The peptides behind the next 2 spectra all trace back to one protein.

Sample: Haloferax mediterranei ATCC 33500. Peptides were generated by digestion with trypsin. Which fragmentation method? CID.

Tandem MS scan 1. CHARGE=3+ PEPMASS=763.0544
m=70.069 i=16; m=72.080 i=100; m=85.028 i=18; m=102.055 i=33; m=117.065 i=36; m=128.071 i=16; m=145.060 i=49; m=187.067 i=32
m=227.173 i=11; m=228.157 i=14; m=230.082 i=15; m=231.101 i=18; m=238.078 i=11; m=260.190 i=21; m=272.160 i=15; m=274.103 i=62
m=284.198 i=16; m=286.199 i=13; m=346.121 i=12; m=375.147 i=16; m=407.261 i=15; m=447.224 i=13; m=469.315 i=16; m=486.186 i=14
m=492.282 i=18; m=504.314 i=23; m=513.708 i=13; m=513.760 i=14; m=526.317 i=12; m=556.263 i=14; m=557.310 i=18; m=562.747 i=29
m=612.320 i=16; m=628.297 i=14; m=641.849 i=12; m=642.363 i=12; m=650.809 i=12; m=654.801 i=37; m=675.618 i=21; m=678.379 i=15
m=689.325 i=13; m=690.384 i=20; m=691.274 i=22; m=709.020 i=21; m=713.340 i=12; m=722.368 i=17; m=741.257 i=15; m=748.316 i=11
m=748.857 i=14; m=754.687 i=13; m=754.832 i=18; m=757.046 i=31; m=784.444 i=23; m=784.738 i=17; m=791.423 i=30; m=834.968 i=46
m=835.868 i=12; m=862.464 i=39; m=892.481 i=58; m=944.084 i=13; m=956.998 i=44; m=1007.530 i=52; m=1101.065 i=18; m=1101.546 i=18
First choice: SGETEDTTIAHLAVATDAPFIK (99%)
Peak annotations: 72.08 is immonium V | 274.10 is b3 | 892.48 is y17²⁺ | 1007.53 is y19²⁺ | 145.06 is b2 | 834.97 is y16²⁺ | 957.00 is y18²⁺ | 862.46 is y8 | 654.80 is b13-H2O²⁺ | 117.07 is a2 | 102.06 is immonium E | 757.05 is parent-H2O³⁺ | 791.42 is y7 | 562.75 is b11-H2O²⁺ | 784.44 is y15²⁺ | 504.31 is y4 | 690.38 is y6 | 284.20 is internal-LAV | 375.15 is b4 | 272.16 is internal-VAT | 407.26 is y3 | 486.19 is b5-H2O | 628.30 is b12²⁺ | 748.86 is b15²⁺ | 346.12 is internal-TED | 713.34 is b14²⁺ | 641.85 is y12²⁺

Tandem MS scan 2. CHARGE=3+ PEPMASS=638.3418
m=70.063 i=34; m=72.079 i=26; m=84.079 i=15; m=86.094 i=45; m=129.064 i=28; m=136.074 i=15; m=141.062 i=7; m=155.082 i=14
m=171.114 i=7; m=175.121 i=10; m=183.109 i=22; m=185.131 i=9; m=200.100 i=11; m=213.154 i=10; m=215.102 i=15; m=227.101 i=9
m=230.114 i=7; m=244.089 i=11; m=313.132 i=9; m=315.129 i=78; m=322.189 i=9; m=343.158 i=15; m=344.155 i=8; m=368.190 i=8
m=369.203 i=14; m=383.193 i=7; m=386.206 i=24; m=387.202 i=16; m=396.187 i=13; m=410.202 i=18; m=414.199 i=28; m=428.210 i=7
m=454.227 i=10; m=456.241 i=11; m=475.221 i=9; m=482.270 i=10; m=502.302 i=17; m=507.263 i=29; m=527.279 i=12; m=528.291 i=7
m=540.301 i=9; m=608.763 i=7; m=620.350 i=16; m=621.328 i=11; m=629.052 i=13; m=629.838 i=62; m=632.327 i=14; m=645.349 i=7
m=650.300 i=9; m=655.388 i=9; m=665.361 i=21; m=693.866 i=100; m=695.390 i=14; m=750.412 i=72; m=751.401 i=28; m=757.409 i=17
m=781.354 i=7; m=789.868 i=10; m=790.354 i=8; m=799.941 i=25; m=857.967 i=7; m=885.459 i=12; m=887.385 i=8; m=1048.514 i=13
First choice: AGADVLGAPLYQHLGGAFR (99%)
Peak annotations: 693.87 is y13²⁺ | 315.13 is b4 | 750.41 is y14²⁺ | 629.84 is y11²⁺ | 86.09 is immonium L/I | 70.06 is immonium P | 507.26 is y5 | 414.20 is b5 | 129.06 is b2 | 72.08 is immonium V | 799.94 is y15²⁺ | 665.36 is y12²⁺ | 757.41 is y7 | 620.35 is y6 | 343.16 is internal-GADV | 215.10 is internal-DV | 136.07 is immonium Y | 632.33 is parent-H2O³⁺ | 1048.51 is y9 | 396.19 is b5-H2O | 885.46 is y8 | 527.28 is b6 | 200.10 is b3 | 621.33 is y11-NH3²⁺ | 175.12 is y1 | 322.19 is y2 | 171.11 is internal-LG

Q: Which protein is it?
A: Enolase (eno, I3R8A0).

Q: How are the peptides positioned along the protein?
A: AGADVLGAPLYQHLGGAFR (111-129), SGETEDTTIAHLAVATDAPFIK (355-376).

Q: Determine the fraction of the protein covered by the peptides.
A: They cover 10% of the protein, 41 of its 399 residues.